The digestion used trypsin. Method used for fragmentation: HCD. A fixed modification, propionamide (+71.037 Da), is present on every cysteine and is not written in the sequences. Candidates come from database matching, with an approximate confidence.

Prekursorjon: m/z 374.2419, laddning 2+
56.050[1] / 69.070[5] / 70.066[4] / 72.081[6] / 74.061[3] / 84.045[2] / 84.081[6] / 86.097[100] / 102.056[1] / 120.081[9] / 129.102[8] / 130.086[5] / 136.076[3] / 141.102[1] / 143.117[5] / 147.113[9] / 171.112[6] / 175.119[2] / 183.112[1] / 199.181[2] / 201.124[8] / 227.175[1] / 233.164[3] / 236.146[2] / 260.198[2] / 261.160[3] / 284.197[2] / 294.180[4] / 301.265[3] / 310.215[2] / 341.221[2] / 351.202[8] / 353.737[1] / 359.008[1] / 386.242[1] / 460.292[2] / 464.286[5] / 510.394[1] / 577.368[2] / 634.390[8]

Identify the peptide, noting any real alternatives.
IGLLGFK [very strong]

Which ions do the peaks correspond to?
84.081  Imm-K-NH3
86.097  Imm-L/I
120.081  Imm-F
129.102  y1-H2O
130.086  y1-NH3
143.117  a2
147.113  y1
171.112  b2
199.181  internal LL-CO
227.175  internal LL
284.197  b3
294.180  y2
351.202  y3
464.286  y4
577.368  y5
634.390  y6